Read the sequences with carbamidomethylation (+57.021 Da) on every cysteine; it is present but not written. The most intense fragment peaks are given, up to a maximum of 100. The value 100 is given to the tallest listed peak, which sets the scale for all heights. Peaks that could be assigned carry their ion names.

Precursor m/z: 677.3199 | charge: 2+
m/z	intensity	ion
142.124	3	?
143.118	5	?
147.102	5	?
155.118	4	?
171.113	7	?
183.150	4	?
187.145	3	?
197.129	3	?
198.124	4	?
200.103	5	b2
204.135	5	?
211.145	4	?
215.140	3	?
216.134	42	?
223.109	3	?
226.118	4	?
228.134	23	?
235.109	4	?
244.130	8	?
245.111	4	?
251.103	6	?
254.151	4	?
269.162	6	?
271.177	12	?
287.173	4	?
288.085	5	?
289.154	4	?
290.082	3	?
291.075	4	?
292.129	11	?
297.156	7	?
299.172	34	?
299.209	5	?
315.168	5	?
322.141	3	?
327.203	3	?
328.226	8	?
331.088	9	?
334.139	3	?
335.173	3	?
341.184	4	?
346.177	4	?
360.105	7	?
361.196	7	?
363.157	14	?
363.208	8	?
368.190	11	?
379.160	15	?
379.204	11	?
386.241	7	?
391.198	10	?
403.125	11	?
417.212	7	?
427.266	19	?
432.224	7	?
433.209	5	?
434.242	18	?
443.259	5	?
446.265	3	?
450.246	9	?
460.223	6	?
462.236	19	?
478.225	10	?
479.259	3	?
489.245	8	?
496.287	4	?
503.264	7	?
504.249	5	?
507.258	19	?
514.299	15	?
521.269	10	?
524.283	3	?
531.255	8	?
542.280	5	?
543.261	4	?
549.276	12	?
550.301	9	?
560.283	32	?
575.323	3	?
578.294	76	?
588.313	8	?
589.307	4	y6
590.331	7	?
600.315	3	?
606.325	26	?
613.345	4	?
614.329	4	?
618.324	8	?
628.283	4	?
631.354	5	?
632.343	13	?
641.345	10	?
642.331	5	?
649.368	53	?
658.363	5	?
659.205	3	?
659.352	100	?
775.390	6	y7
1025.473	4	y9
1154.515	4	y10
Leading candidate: AQESYWAGNATR, probability 80%; or something unlisted, probability 20%

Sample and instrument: The digest was prepared with trypsin. Which instrument and fragmentation? Orbitrap Exploris 240 and HCD.